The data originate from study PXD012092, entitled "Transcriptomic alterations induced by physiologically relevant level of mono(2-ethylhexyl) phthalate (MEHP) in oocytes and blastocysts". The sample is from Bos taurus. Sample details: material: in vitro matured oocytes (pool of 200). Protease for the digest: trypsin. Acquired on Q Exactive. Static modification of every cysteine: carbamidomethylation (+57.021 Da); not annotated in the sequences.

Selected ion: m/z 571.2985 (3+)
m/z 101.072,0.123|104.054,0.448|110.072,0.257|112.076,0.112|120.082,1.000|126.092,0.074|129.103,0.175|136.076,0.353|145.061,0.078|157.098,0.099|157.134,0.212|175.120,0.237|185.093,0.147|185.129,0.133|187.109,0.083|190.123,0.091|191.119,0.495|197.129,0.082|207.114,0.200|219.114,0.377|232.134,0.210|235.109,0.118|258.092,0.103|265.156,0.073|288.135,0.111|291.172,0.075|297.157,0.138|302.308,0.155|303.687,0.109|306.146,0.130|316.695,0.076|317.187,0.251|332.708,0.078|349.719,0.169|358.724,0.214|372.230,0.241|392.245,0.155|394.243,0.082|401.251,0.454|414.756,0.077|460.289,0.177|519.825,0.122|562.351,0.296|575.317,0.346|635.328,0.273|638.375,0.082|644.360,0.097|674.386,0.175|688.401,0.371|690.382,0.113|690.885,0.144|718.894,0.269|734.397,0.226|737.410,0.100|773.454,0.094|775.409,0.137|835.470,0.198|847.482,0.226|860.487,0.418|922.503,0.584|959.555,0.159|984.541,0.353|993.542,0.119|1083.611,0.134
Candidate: GSMGPAQVHLVGQGAFR - 99%
Mods: none; Chemical formula: C74H118N24O21S; Theoretical neutral mass: 1710.8624 Da; Precursor error: +6.6 ppm; Bonds covered: 9 of 16; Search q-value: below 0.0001; Residues whose order the peaks leave open: G1-S2, P5-Q7, G12-F16
Peak assignments: 101.072 = imm Q; 104.054 = imm M; 110.072 = imm H; 120.082 = imm F; 145.061 = b2; 175.120 = y1; 258.092 = b3-H2O; 297.157 = int(PAQ); 635.328 = y6; 690.382 = y13++; 690.885 = y13++ M+1; 718.894 = y14++; 734.397 = y7; 847.482 = y8; 984.541 = y9; 1083.611 = y10